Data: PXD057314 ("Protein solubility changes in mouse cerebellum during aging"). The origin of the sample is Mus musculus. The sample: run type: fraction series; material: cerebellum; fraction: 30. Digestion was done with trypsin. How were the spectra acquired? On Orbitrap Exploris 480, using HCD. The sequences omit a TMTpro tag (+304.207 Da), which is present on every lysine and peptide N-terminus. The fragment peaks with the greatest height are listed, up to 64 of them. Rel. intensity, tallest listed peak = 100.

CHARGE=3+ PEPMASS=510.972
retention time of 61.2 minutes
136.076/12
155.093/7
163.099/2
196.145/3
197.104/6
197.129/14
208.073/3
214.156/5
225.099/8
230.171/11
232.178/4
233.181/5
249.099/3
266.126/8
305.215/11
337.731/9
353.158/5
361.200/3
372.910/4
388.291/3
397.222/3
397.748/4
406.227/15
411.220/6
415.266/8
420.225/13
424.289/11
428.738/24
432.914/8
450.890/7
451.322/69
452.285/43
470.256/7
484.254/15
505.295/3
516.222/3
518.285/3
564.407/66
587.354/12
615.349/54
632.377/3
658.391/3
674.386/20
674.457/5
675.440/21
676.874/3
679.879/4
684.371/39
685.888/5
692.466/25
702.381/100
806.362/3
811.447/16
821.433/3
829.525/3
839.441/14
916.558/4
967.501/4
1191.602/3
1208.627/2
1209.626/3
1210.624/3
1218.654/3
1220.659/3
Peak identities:
* 702.381 = b3
* 451.322 = y1
* 564.407 = y2
* 615.349 = b2
* 452.285 = b1
* 684.371 = b3-H2O
* 692.466 = y3
* 675.440 = y3-NH3
* 674.386 = a3
* 811.447 = a4
* 484.254 = b5++
* 839.441 = b4
* 420.225 = b4++
* 587.354 = a2
* 136.076 = Imm-Y
* 305.215 = cleaved tag
* 424.289 = a1
* 225.099 = SH internal
* 415.266 = y4++
* 266.126 = HQ internal
* 197.104 = SH-CO internal
* 411.220 = b4-H2O++
* 353.158 = SHQ internal
* 674.457 = y3-H2O
* 967.501 = b5
* 916.558 = y5
* 821.433 = b4-H2O
* 829.525 = y4
* 505.295 = prec-NH3+++
* 516.222 = YSHQ internal
Possible sequences:
1. FYSHQLK (0.99)
Molecular formula: C60[13C]14H113N13[15N]4O17 | Explained intensity: 77% | Backbone bonds with an ion: 6 of 6 | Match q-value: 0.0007 | Source protein: Catenin alpha-3 (Ctnna3, Q65CL1) | Organism: Mus musculus